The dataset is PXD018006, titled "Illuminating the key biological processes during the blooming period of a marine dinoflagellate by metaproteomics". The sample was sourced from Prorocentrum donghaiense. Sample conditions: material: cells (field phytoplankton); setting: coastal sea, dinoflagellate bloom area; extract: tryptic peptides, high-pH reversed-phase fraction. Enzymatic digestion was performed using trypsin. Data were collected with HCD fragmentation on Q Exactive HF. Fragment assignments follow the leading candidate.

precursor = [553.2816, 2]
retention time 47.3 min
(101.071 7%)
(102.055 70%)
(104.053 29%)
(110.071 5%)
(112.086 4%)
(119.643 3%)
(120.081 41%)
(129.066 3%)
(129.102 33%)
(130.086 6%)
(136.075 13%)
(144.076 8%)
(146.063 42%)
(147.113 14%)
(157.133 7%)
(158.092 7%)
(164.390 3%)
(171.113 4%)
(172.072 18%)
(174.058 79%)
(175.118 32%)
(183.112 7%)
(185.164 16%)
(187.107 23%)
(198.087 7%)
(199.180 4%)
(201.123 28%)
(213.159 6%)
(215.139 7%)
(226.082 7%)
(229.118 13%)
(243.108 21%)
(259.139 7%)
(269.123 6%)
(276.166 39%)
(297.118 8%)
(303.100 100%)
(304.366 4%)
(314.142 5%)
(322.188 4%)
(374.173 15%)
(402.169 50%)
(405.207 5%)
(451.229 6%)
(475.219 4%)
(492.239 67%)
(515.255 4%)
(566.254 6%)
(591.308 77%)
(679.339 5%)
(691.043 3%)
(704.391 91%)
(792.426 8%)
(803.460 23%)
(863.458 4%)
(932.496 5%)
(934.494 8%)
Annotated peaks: 175.118 y1 +R, 276.166 y2 +T, 405.207 y3 +E, 492.239 y4 +S, 591.308 y5 +V, 704.391 y6 +L, 803.460 y7 +V, 932.496 y8 +E, 174.058 b1 +(+42.01)-M, 303.100 b2 +E, 402.169 b3 +V, 515.255 b4 +L, 158.092 y1-NH3, 259.139 y2-NH3, 475.219 y4-NH3, 146.063 a1, 374.173 a3, 185.164 int VL-CO, 187.107 int VS, 201.123 int EV-CO, 213.159 int VL, 229.118 int EV, 102.055 imm E, 104.053 imm M, 112.086 imm R-NH3
Candidate: (+42.01)-MEVLVSETR
Probability correct: 0.99
Theoretical neutral mass: 1104.5485 Da
Mass error: +0.1 ppm
Neutral mass: 1104.549 Da